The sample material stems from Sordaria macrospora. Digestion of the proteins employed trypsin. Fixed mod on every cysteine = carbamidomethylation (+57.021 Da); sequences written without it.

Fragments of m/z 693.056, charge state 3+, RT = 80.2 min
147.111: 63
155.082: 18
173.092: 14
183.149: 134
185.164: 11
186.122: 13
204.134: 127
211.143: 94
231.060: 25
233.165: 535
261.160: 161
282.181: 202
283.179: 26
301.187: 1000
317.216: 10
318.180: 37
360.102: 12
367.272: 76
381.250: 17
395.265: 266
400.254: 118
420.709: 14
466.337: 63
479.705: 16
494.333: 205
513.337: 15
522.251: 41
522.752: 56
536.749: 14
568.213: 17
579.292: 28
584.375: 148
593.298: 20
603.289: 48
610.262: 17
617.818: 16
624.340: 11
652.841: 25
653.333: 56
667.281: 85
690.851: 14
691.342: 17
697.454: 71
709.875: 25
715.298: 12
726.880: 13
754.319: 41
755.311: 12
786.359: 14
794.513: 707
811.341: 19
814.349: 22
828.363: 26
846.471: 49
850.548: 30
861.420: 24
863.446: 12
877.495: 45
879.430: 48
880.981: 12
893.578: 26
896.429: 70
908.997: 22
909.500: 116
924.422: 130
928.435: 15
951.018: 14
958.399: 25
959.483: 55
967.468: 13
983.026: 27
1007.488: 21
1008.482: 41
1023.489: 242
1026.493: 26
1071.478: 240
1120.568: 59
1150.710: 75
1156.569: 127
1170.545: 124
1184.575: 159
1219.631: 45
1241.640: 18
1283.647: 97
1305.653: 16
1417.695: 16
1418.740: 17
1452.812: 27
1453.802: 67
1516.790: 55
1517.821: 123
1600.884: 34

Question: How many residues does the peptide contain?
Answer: It has 20 residues.

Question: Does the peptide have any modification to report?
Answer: Yes. To be listed: oxidation on M6.

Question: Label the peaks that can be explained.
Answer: 147.111 is y1 +K; 204.134 is y2 +G; 301.187 is y3 +P; 400.254 is y4 +V; 513.337 is y5 +L; 584.375 is y6 +A; 697.454 is y7 +L; 794.513 is y8 +P; 893.578 is y9 +V; 1150.710 is y12 +SGI; 908.997 is y18^2; 261.160 is b2 +IF; 318.180 is b3 +G; 828.363 is b7; 1071.478 is b10 +VSG; 1184.575 is b11 +I; 1283.647 is b12 +V; 690.851 is b13^2 +P; 186.122 is y2-H2O; 1007.488 is b10-CH4SO; 1120.568 is b11-CH4SO; 233.165 is a2; 155.082 is int(GP); 183.149 is int(PL-CO); 211.143 is int(PL); 282.181 is int(PLA); 381.250 is int(VPLA); 395.265 is int(PLAL); 494.333 is int(PLALV); 610.262 is int(PEM(ox)HV)

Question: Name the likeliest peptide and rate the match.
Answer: IFGPEM(ox)HVSGIVPLALVPGK
Certainty: confident, 99%

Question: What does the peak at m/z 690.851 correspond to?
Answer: The identity of the m/z 690.851 peak is b13^2: the first 13 residues (IFGPEMHVSGIVP), charge 2+.

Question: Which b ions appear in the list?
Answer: b2, b3, b7, b10, b11, b12 and b13.

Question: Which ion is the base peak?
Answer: The ion y3 gives the peak at m/z 301.187; it corresponds to the last 3 residues (PGK), charge 1+.

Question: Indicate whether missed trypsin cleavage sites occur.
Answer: None.